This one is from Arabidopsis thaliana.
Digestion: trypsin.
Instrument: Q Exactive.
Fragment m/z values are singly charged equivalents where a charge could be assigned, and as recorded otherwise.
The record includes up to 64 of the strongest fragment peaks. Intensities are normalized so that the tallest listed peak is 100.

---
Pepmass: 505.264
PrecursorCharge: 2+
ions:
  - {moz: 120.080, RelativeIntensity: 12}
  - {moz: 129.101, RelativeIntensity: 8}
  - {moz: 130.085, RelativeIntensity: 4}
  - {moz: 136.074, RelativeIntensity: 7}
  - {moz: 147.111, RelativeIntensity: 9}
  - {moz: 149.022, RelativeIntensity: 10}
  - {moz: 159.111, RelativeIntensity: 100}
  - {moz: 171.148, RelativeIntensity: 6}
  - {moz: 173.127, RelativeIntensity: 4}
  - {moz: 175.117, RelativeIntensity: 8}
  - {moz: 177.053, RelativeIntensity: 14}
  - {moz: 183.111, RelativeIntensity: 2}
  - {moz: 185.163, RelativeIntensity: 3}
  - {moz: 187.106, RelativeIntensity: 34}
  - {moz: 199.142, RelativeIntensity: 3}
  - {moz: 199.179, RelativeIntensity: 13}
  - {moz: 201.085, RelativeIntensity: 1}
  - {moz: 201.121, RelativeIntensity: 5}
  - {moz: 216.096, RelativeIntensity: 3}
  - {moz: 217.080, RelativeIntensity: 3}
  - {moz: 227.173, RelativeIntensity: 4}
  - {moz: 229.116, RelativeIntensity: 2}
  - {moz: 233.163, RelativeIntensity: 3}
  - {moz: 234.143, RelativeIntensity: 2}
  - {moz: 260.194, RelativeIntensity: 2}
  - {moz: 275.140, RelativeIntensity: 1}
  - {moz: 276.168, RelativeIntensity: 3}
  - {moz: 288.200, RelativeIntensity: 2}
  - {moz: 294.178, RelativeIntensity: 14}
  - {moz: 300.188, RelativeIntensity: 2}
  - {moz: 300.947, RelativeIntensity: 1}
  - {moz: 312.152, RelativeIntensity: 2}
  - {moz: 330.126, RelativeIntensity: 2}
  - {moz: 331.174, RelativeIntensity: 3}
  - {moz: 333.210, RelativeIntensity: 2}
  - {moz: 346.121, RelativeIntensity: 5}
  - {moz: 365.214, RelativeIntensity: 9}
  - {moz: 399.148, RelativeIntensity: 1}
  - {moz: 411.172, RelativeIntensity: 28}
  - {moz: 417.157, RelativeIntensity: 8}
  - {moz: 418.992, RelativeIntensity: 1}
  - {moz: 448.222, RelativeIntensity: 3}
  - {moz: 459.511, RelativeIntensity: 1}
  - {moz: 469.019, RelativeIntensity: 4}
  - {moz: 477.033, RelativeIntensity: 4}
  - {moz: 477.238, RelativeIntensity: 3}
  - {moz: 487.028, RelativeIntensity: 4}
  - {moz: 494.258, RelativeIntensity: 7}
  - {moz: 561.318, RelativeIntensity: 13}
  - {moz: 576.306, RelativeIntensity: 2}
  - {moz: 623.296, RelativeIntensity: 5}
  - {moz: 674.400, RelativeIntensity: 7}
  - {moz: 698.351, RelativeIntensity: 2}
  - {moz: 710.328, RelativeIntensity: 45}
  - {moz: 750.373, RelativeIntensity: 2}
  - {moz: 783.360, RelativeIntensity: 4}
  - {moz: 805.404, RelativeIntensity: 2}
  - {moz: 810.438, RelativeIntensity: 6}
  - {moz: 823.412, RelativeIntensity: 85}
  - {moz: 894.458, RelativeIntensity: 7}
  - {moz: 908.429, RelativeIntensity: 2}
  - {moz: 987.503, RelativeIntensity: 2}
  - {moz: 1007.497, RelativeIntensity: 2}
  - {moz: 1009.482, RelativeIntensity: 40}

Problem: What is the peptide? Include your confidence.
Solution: SVLSEEAFK
Confidence: 99%

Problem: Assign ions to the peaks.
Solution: a2 159.111 | y7 823.412 | y6 710.328 | b2 187.106 | y2 294.178 | immonium F 120.080 | y3 365.214 | y1 147.111 | y1-H2O 129.101 | SEEA internal 417.157 | y4 494.258 | SEE internal 346.121 | LS internal 201.121 | y5 623.296 | y1-NH3 130.085 | LS-CO internal 173.127 | SE internal 217.080 | y2-H2O 276.168 | y7-H2O 805.404 | LS-H2O internal 183.111 | b3 300.188 | y5++ 312.152 | EEA internal 330.126 | EA internal 201.085

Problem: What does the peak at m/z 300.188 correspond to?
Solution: The ion b3 accounts for m/z 300.188: the first 3 residues (SVL), charge 1+.